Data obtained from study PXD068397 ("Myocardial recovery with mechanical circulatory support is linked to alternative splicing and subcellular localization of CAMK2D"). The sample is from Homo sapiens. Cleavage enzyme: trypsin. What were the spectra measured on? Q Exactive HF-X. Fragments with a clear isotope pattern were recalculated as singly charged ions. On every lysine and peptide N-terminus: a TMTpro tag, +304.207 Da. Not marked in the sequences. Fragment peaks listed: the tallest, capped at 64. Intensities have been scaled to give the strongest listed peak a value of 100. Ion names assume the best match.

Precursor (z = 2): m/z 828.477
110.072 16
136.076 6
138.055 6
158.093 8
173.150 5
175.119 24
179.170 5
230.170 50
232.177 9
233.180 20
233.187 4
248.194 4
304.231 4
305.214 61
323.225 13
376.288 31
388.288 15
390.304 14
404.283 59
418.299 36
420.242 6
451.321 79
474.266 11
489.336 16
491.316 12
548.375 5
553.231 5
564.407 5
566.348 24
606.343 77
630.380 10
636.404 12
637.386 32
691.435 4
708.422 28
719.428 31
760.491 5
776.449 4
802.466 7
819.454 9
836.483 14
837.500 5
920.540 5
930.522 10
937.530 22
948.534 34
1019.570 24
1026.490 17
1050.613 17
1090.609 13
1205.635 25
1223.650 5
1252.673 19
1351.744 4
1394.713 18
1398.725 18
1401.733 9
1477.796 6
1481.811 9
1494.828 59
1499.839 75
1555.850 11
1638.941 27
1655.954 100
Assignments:
y1 +K 451.321
y2 +N[+0.9840] 566.348
y3 +A 637.386
y4 +A 708.422
y5 +Q 836.483
y6 +T 937.530
y7 +L 1050.613
y9 +SD 1252.673
b1 +V 404.283
b2 +S 491.316
b3 +D 606.343
b4 +L 719.428
b6 +TQ 948.534
b7 +A 1019.570
b8 +A 1090.609
b9 +N[+0.9840] 1205.635
y5-NH3 819.454
b5-H2O 802.466
b6-H2O 930.522
a1 376.288
a4 691.435
a6 920.540
parent 1655.954
whole tag 305.214
Candidate: VSDLTQAAN[+0.9840]K (99%)
Mods: deamidation on N9
Elemental formula: C59[13C]14H124N14[15N]4O24
Theoretical neutral mass: 1654.9387 Da
From protein: Desmin (DES, P17661)
Protein positions: 300-309
Species: Homo sapiens
Neutral mass: 1654.939 Da
Order not shown by the fragments: none